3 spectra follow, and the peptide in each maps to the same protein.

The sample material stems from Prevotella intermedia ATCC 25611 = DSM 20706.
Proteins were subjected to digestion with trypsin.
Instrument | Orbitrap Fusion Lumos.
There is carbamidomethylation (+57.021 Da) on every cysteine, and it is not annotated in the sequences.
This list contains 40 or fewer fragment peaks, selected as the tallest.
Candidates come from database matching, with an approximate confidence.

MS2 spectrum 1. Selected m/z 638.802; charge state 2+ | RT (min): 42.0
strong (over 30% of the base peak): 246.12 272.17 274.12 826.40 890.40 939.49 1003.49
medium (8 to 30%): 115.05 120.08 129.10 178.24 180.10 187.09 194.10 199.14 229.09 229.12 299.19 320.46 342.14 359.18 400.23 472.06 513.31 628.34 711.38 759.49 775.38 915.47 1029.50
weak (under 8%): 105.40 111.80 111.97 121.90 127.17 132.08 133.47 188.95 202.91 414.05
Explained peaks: y_2 +PR (272.17); y_3 +Q (400.23); y_4 +L (513.31); y_5 +D (628.34); y_6 +M(ox) (775.38); y_7 +D (890.40); y_8 +L (1003.49); b_2 +SW (274.12); y_6-CH4SO (711.38); y_7-CH4SO (826.40); y_8-CH4SO (939.49); a_2 (246.12); int LD (229.12)
Assignment: SWLDM(ox)DLQPR
P(correct): 99%
Next best: -

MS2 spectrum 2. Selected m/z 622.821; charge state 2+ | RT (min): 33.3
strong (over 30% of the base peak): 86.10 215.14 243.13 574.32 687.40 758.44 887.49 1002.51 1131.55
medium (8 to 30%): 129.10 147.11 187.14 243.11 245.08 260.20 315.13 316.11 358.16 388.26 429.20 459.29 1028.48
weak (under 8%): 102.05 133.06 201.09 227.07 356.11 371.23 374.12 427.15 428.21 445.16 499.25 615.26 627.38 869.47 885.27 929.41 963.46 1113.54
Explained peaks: y_1 +K (147.11); y_2 +L (260.20); y_3 +Q (388.26); y_4 +A (459.29); y_5 +D (574.32); y_6 +I (687.40); y_7 +A (758.44); y_8 +E (887.49); y_9 +D (1002.51); y_10 +E (1131.55); b_2 +IE (243.13); b_3 +D (358.16); y_1-H2O (129.10); y_3-NH3 (371.23); y_8-H2O (869.47); y_10-H2O (1113.54); a_2 (215.14); int EA (201.09); int ED-H2O (227.07); int ED (245.08); int DAQ (315.13); int DEA (316.11); int EDE-H2O (356.11); int EDE (374.12); int IDAQ (428.21); int DEAI (429.20); int EDEA (445.16); imm. L/I (86.10); imm. E (102.05)
Assignment: IEDEAIDAQLK
P(correct): 99%
Next best: -

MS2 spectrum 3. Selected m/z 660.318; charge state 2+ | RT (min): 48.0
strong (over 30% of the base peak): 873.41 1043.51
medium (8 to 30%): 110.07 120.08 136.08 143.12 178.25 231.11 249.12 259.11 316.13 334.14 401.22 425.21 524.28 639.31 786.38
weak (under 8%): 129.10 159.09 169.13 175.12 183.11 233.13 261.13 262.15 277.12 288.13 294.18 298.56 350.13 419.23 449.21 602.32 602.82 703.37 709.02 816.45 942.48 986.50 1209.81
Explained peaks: y_1 +R (175.12); y_2 +S (262.15); y_3 +Y (425.21); y_4 +V (524.28); y_5 +D (639.31); y_6 +F (786.38); y_7 +S (873.41); y_8 +I (986.50); y_9 +G (1043.51); b_2 +EF (277.12); b_3 +G (334.14); b_2-H2O (259.11); b_3-H2O (316.13); a_2 (249.12); int SFD (350.13); int SFDV (449.21); imm. F (120.08); imm. Y (136.08)
Assignment: EFGISFDVYSR
P(correct): 99%
Next best: -

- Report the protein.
  Methionine--tRNA ligase (metG, A0A2M8TIC0).

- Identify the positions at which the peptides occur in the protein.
  EFGISFDVYSR (89-99), SWLDMDLQPR (225-234), IEDEAIDAQLK (548-558).

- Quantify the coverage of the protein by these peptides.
  Coverage by residue: 32 of 687 (5%).